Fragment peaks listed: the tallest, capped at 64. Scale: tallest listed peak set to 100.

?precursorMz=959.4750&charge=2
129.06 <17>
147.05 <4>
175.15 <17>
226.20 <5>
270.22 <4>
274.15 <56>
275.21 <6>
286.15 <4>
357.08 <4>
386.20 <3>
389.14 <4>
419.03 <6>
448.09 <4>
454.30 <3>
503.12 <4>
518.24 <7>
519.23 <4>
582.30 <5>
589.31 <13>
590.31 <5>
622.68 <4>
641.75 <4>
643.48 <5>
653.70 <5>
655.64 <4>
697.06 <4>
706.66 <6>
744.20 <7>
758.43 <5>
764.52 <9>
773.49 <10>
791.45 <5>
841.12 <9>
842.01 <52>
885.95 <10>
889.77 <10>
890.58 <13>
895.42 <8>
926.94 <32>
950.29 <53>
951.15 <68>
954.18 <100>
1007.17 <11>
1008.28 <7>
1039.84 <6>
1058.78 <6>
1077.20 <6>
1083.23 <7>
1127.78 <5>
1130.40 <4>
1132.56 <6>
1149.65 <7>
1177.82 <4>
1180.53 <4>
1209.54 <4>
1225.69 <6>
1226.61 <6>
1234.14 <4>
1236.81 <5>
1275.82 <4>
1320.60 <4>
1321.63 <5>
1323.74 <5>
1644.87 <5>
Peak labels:
ion	m/z
a1	129.06
y1	175.15
y2	274.15
b2	286.15
b3	357.08
y3	389.14
y4	518.24
y7-H2O	773.49
y7	791.45
precursor-H2O^2+	950.29
b11-NH3	1209.54
b11	1226.61
y12	1320.60
b15	1644.87
Assignment: REALQGSAWQVSSEDVR (0.99)
Calculated monoisotopic mass: 1916.9341 Da; Share of listed intensity explained: 27%; Bond coverage: 9 of 16; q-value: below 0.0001

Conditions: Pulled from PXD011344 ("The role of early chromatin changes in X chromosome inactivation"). Organism of origin: Mus musculus. Experimental condition: strain: TX1072 female embryonic stem cell line or derived clone; material: embryonic stem cell nuclear extract; extract: anti-FLAG immunoprecipitation, on-bead digest. The protease used was trypsin. Which instrument and fragmentation? Orbitrap Fusion and HCD. MS2 resolution: low (0.5 m/z tolerance).